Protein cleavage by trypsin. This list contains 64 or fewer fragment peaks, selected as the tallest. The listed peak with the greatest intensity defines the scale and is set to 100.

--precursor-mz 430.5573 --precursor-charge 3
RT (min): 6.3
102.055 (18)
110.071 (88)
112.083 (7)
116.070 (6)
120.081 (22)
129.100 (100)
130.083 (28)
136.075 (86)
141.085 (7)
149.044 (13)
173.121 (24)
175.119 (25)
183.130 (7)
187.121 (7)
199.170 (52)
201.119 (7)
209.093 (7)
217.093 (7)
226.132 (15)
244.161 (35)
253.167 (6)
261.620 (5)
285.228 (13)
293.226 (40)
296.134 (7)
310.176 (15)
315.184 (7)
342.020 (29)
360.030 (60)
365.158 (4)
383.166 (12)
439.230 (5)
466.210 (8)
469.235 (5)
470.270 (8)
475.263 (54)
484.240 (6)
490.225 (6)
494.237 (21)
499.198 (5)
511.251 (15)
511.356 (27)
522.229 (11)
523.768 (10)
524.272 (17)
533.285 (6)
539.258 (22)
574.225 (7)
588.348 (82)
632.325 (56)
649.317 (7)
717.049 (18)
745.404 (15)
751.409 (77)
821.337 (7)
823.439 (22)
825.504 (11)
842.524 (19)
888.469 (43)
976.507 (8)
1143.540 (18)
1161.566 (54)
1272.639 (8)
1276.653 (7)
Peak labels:
y1+ 175.119
y4+ 475.263
y5+ 588.348
y6+ 751.409
y7+ 888.469
y9++ 523.768
y10+ 1161.566
b5+ 539.258
b5-NH3+ 522.229
b5-NH3++ 261.620
GTH internal 296.134
imm(H) 110.071
imm(Y) 136.075
Leading candidate: KDGTHYLSNVR (near certain, 99%)
Theoretical neutral mass: 1288.6524 Da | Mass error: -1.8 ppm | Backbone bonds with an ion: 7 of 10 | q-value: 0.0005 | Measured neutral mass: 1288.650 Da | Termini: one end was not made by the enzyme | Order taken from the database: G3-T4, S8-V10